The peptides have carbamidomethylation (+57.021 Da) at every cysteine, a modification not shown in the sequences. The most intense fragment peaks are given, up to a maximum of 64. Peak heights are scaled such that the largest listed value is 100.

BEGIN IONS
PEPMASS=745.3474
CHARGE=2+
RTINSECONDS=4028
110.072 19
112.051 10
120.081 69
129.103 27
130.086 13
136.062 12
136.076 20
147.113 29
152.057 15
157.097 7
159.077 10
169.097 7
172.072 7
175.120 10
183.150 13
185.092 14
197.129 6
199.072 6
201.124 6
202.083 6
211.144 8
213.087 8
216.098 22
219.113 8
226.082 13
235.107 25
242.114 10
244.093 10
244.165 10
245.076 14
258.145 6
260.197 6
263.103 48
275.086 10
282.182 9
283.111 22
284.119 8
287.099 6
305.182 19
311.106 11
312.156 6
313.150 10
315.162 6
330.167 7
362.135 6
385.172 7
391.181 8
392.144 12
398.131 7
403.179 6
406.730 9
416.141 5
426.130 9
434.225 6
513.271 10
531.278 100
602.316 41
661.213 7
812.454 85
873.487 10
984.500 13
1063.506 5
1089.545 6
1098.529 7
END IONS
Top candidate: FDENGDPIAPEGTK 99%
Chemical formula: C64H96N16O25
Bond coverage: 9 of 13
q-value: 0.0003
From protein: Mesocentin (dig-1, Q09165)
Location: 2214-2227
Protein's organism: Caenorhabditis elegans
Stretches of unproven order: F1-D2, G5-D6, P7-I8, G12-T13
Ions assigned: y1 at 147.11, y3 at 305.18, y4 at 434.23, y5 at 531.28, y6 at 602.32, y8 at 812.45, y8^2 at 406.73, y10 at 984.50, b2 at 263.10, b3 at 392.14, y1-H2O at 129.10, y1-NH3 at 130.09, y5-H2O at 513.27, b6-NH3 at 661.21, a2 at 235.11, internal-GT at 159.08, internal-AP at 169.10, internal-NG at 172.07, internal-PI-CO at 183.15, internal-DP-CO at 185.09, internal-PI at 211.14, internal-DP at 213.09, internal-EN-CO at 216.10, internal-EN-H2O at 226.08, internal-EN at 244.09, internal-DE at 245.08, internal-PIA at 282.18, internal-NGD at 287.10, internal-PEGT at 385.17, internal-DENG at 416.14, imm F at 120.08

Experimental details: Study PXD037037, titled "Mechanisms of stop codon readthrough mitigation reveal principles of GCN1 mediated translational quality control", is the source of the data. The study's record names Caenorhabditis elegans and Homo sapiens. The protease here was trypsin. Mass spectrometer: Q Exactive HF. Fragmentation method: HCD.